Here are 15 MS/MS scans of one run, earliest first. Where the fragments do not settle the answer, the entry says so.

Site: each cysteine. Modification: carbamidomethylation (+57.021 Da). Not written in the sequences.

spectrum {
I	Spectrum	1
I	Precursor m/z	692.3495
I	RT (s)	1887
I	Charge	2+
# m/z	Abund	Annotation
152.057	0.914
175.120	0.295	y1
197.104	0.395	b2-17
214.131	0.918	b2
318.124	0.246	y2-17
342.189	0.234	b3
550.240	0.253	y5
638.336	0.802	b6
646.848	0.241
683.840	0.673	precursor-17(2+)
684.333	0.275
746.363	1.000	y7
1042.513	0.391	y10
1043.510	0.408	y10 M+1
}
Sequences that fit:
  GRQPAQPVGASCR (very likely, 90%)
Backbone bonds with an ion: 5 of 12
Protein match: Transcriptional regulator, putative (SPO1022, Q5LUN1)

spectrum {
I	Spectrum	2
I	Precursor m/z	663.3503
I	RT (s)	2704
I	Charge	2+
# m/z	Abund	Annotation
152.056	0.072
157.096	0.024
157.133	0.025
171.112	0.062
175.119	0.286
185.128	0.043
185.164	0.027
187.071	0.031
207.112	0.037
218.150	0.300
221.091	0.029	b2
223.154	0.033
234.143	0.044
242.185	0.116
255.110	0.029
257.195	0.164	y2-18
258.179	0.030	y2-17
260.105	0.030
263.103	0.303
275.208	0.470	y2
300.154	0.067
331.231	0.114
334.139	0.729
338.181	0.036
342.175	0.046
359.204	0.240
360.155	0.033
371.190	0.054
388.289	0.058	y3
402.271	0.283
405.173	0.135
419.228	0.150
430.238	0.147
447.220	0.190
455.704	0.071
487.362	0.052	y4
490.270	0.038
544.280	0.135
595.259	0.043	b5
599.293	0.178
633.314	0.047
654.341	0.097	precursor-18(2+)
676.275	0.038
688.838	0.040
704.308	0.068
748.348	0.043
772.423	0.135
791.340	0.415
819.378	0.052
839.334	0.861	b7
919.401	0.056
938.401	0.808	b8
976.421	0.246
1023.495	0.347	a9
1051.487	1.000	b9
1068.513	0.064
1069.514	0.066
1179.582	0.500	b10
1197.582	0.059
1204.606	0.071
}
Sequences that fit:
  YGMSREDVIKK (near certain, 99%)
Backbone bonds with an ion: 6 of 10
Protein match: D-beta-hydroxybutyrate dehydrogenase (bdh-1, Q5LRR0)
Likely interfering peptide: GVLHM(ox)MNNTGQSCNAPSR (3+, m/z 663.96): 157.10 -> b2, 175.12 -> y1, 359.20 -> y3, 430.24 -> y4, 544.28 -> y5, 791.34 -> y7, 919.40 -> y8, 976.42 -> y9

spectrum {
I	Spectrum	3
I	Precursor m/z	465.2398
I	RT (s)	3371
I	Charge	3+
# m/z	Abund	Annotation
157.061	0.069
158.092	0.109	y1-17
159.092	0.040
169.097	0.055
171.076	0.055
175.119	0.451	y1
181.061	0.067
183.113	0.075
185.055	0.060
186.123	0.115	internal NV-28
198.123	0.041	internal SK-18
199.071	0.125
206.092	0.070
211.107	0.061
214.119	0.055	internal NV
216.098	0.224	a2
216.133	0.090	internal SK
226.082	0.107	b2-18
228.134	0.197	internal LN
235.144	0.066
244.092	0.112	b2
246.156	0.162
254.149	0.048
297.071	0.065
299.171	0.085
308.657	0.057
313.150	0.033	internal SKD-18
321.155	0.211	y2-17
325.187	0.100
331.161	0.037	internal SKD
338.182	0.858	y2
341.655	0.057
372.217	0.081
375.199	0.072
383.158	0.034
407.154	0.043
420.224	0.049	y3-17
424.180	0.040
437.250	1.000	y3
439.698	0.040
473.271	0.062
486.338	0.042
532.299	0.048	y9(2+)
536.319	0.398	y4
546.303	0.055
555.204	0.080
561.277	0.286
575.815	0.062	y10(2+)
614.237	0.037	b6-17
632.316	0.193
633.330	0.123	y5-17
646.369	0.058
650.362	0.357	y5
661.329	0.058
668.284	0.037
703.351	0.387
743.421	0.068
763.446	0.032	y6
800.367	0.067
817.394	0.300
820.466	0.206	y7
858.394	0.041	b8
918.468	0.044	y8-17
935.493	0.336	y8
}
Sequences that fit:
  NESKDGLNVVYR (near certain, 99%)
Backbone bonds with an ion: 10 of 11
Protein match: Ribosome hibernation promoting factor (hpf, Q5LWN3)

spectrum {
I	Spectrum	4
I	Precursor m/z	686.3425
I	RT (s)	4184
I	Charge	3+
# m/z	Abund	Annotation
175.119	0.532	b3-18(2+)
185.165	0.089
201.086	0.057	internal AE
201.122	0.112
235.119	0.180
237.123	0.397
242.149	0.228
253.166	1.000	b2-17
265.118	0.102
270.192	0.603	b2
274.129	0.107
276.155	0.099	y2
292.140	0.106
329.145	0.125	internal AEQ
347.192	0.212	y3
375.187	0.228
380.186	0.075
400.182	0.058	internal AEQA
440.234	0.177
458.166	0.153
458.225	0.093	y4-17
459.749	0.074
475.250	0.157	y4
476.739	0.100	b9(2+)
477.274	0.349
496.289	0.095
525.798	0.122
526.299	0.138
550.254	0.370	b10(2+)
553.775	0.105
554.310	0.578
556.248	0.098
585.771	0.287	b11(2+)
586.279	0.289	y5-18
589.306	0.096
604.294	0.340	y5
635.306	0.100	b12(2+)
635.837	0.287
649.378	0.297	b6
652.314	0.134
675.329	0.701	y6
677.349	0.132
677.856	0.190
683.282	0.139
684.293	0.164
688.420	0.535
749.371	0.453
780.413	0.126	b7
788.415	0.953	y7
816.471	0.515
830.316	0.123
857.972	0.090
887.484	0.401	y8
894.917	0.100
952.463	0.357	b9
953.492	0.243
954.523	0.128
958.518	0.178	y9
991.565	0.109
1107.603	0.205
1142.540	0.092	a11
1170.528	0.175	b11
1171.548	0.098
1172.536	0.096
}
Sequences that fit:
  LRPPGQMGDM(ox)AVIAEQAEK (near certain, 99%)
Backbone bonds with an ion: 12 of 18
Protein match: HIT family protein (SPO1386, Q5LTM7)
Likely interfering peptide: TYGPHQGLMVIR (2+, m/z 686.36): 265.12 -> b2, 556.25 -> b5, 688.42 -> y6, 816.47 -> y7, 1107.60 -> y10

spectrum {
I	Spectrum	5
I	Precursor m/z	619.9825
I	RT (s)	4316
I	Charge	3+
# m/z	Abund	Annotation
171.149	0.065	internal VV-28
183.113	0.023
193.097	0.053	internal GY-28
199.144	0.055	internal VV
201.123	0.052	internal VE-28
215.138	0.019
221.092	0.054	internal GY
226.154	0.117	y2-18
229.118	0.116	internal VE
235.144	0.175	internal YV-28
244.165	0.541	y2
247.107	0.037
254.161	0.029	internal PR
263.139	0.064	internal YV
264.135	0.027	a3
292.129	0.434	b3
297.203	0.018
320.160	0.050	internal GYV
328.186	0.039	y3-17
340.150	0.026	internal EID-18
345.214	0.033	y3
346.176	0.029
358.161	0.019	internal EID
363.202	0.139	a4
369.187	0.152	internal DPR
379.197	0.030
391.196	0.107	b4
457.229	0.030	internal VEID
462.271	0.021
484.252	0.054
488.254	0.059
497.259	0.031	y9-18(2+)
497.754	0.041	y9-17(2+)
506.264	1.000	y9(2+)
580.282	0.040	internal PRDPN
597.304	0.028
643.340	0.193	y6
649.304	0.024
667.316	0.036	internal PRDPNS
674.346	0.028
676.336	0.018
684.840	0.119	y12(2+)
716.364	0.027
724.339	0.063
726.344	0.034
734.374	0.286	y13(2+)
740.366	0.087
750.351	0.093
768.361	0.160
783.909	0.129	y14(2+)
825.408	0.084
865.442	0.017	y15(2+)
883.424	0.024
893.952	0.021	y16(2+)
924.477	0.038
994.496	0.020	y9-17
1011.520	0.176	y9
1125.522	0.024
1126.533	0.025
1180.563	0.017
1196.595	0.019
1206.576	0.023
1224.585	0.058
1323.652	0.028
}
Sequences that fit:
  AGYVVEIDPRDPNSTPK (near certain, 99%)
Backbone bonds with an ion: 9 of 16
Protein match: Twin-arginine translocation pathway signal sequence domain protein (SPO1860, Q5LSA8)

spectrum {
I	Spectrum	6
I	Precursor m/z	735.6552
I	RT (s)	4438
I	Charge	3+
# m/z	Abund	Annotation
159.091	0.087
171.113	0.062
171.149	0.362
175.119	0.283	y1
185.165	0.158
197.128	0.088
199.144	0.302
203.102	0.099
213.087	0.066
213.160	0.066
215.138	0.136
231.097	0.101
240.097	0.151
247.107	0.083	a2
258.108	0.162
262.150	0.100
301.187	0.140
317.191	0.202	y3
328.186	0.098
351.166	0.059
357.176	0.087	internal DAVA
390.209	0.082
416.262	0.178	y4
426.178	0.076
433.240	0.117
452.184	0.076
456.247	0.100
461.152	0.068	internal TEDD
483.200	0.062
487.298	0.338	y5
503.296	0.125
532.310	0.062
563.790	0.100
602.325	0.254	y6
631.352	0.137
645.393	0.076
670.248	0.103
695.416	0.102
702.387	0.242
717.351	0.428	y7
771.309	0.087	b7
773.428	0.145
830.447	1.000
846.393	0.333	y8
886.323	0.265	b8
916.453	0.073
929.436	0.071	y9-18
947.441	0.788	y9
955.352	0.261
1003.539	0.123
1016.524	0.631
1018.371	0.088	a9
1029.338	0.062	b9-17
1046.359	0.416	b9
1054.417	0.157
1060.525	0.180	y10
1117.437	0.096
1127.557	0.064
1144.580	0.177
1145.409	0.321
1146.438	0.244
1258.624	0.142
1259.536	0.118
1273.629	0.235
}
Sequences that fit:
  (pyro)-QYGSNHTDCVITEDDAVAAR (near certain, 99%)
Backbone bonds with an ion: 12 of 19
Protein match: Gamma-glutamyl phosphate reductase (proA, Q5LRY6)
Likely interfering peptide: VVEQWGAAQLQSR (2+, m/z 736.38): 199.14 -> b2, 262.15 -> y2, 328.19 -> b3, 390.21 -> y3, 456.25 -> b4, 503.30 -> y4, 631.35 -> y5, 702.39 -> y6, 773.43 -> y7, 830.45 -> y8, 1016.52 -> y9, 1144.58 -> y10, 1273.63 -> y11

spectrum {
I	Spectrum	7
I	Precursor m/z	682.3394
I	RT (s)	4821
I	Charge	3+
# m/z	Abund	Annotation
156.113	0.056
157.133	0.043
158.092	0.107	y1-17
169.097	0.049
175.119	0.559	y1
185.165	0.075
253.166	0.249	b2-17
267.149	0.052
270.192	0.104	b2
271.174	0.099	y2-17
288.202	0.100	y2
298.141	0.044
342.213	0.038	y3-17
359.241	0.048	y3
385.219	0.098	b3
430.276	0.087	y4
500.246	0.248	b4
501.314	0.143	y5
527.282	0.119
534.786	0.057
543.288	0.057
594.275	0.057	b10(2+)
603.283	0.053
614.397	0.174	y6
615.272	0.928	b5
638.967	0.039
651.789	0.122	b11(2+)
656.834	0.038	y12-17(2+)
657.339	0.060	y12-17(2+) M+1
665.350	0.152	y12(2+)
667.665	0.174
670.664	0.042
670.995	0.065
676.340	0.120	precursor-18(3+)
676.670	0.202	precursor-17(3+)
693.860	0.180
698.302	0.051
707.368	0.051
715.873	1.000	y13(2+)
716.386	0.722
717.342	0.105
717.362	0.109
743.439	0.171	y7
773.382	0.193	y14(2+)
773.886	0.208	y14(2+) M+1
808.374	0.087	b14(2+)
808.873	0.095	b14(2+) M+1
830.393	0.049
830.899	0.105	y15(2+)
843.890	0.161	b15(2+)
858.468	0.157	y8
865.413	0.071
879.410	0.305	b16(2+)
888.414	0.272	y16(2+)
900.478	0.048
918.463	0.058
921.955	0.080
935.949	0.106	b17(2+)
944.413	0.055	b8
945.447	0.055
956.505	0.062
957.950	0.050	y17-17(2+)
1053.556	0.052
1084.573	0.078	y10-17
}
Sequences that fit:
  LRDDDTPMSRDELAAALR (near certain, 99%)
Backbone bonds with an ion: 14 of 17
Protein match: D-isomer specific 2-hydroxyacid dehydrogenase family protein (SPO0632, Q5LVR8)

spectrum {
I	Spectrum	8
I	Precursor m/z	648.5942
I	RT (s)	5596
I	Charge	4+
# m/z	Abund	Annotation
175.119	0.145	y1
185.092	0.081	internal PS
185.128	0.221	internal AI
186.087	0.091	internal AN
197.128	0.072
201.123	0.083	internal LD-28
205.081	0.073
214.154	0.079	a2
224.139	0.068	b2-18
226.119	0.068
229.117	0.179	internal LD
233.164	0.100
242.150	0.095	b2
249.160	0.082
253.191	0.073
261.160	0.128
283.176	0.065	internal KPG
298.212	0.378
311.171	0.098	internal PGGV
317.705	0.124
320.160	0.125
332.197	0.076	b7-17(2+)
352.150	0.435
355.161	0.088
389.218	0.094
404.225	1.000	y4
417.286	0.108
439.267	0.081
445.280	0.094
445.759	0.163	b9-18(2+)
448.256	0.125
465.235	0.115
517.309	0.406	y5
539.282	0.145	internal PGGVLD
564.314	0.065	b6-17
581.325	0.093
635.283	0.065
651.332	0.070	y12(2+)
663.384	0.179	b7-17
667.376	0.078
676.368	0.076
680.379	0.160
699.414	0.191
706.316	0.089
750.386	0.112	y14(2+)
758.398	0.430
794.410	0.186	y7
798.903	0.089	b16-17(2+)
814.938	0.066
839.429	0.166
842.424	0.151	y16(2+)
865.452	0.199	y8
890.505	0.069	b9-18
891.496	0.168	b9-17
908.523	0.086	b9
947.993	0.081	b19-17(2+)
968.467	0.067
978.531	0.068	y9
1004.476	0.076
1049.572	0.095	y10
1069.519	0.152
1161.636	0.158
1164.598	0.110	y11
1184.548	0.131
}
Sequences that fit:
  QLKPGGVLDPSPTHDAIANYIGATR (near certain, 99%)
Backbone bonds with an ion: 12 of 24
Protein match: Transcriptional regulator, Crp/Fnr family (SPOA0206, Q5LL23)

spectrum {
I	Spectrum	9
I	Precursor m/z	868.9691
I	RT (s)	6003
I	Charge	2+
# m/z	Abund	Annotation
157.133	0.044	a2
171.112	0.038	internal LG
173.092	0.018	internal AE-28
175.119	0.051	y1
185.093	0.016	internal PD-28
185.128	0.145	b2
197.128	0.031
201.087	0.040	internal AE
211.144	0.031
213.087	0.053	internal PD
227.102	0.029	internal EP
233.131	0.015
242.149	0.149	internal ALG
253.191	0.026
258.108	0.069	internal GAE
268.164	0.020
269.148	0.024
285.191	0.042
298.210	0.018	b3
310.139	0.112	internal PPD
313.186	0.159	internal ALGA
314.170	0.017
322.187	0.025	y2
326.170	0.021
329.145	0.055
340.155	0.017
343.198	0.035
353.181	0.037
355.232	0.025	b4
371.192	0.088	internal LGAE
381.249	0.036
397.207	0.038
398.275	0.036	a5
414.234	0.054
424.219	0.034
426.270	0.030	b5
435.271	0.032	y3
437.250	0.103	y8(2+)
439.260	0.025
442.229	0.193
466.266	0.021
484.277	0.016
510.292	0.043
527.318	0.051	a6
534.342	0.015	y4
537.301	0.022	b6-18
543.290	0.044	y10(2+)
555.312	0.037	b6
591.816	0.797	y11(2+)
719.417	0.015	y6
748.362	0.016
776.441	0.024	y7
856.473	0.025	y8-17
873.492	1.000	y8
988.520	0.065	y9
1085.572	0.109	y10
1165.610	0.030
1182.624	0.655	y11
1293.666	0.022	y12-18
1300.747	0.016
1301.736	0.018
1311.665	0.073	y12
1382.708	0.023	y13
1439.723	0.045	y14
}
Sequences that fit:
  IALGAEPPDPGGQVLFR (near certain, 99%)
Backbone bonds with an ion: 14 of 16
Protein match: ABC transporter (SPO0561, V5UZC4)

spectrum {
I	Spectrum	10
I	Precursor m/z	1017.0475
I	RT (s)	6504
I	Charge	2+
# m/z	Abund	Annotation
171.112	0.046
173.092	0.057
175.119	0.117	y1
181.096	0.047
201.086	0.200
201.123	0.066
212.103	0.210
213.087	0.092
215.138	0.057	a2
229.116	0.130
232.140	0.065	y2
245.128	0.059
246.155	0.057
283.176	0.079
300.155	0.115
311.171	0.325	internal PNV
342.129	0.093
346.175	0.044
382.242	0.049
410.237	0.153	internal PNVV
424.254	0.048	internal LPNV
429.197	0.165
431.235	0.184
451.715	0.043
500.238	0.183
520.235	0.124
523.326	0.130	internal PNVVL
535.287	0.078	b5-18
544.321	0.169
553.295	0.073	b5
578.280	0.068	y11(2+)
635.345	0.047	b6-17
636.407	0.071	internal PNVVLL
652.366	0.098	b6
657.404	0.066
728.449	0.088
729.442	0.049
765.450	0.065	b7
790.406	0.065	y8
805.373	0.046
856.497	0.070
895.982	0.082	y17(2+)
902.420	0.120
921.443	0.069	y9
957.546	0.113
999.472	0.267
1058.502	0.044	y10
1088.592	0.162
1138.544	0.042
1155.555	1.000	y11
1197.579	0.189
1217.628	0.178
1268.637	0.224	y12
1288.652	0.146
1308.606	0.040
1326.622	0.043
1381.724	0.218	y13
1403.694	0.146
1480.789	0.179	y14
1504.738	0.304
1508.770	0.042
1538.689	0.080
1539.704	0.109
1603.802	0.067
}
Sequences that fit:
  ELPNVVLLPHMGSATLEGR (near certain, 99%)
Backbone bonds with an ion: 10 of 18
Protein match: D-isomer specific 2-hydroxyacid dehydrogenase family protein (SPO0632, Q5LVR8)
Likely interfering peptide: AEVEVTDAEMTQAILGQAR (2+, m/z 1016.50): 201.09 -> b2, 246.16 -> y2, 300.16 -> b3, 429.20 -> b4, 431.24 -> y4, 544.32 -> y5, 657.40 -> y6, 856.50 -> y8, 957.55 -> y9, 1088.59 -> y10, 1217.63 -> y11, 1403.69 -> y13, 1504.74 -> y14, 1603.80 -> y15

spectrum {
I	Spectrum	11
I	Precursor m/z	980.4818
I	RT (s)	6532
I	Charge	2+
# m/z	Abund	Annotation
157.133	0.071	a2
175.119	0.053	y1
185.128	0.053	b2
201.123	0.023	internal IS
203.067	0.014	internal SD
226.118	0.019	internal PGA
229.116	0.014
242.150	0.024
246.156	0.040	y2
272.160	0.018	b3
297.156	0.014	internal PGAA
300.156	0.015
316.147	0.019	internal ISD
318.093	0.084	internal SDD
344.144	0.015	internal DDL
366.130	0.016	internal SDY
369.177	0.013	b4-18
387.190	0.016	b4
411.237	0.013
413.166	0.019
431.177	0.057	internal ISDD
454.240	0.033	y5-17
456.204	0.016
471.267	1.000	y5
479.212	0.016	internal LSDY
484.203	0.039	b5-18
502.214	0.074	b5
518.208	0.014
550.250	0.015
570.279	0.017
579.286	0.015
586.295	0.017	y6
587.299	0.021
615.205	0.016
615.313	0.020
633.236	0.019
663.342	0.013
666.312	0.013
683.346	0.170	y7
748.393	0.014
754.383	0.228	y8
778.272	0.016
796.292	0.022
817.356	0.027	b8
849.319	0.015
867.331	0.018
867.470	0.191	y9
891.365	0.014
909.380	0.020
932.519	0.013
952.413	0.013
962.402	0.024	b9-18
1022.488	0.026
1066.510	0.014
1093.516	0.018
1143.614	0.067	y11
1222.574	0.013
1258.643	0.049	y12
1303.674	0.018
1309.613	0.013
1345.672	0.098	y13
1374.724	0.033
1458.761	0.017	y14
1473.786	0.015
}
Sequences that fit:
  AISDDLSDYIIAPDPGAAR (near certain, 99%)
Backbone bonds with an ion: 14 of 18
Protein match: Sulfur carrier protein FdhD (fdhD, Q5LX92)

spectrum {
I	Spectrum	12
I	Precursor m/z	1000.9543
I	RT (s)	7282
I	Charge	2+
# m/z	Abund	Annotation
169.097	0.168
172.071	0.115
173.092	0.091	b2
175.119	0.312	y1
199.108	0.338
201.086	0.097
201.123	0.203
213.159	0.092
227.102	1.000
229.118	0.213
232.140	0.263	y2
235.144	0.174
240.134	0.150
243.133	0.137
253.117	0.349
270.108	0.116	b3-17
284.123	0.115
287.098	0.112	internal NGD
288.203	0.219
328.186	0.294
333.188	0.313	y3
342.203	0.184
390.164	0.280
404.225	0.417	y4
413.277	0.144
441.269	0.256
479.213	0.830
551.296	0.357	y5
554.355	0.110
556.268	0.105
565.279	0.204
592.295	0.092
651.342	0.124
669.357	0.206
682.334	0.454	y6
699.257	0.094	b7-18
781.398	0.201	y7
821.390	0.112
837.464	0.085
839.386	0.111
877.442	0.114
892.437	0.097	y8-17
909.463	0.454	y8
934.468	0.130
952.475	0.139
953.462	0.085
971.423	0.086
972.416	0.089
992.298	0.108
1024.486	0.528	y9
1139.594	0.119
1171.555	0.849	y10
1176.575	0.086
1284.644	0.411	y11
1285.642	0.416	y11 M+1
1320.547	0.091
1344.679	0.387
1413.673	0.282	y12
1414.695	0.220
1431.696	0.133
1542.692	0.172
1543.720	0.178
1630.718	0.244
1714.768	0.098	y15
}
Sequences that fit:
  ATNGDEELFDQVMFATGR (near certain, 99%)
Backbone bonds with an ion: 14 of 17
Protein match: Glutathione reductase (gor, Q5LTT4)

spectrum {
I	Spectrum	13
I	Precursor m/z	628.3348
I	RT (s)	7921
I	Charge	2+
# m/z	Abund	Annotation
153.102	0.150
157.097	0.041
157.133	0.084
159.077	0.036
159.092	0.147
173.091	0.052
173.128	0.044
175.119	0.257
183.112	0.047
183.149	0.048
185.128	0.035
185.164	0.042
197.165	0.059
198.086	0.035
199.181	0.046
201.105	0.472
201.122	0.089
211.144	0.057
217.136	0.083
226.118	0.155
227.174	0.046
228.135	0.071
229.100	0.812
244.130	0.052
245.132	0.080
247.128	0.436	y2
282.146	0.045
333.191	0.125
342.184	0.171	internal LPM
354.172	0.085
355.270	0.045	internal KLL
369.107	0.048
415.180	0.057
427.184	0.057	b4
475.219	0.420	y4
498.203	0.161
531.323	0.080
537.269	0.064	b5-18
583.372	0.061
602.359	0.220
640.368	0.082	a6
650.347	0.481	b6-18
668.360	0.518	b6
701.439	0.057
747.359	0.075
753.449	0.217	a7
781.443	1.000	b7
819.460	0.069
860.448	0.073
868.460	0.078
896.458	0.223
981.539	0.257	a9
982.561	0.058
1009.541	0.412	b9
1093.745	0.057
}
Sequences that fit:
  (pyro)-QSLDKLLPMID (very likely, 90%)
Backbone bonds with an ion: 4 of 10
Protein match: NAD(P) transhydrogenase subunit beta (pntB, Q5LPM9)

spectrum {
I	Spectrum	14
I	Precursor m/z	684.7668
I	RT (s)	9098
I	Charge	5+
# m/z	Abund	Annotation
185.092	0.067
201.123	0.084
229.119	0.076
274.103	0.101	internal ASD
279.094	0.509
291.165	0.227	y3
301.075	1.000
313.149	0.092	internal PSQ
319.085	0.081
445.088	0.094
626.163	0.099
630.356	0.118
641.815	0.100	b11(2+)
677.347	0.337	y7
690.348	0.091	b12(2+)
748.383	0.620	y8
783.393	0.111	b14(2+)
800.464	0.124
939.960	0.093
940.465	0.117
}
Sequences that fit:
  LKKEDHDITDSPVSPSQLGGIIDLIASDAISGK (toss-up, 60%)

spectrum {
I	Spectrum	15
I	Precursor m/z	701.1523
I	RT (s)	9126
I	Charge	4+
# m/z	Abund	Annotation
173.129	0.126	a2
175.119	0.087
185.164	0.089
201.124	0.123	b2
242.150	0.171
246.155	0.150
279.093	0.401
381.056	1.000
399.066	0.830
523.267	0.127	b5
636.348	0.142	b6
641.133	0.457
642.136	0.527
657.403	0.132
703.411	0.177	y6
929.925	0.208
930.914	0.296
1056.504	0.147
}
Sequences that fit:
  TVNAHIPVVGSVDKVLDQILSQVNKK (toss-up, 60%)

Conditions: The study's record names Alteromonas macleodii and Ruegeria pomeroyi DSS-3. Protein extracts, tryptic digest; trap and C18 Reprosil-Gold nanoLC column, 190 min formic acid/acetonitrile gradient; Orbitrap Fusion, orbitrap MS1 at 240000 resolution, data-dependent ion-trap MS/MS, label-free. Conditions of this sample: strain: DSS-3; material: cells; medium: acetate. Cleaved with trypsin. For these measurements the instrument was Orbitrap Fusion.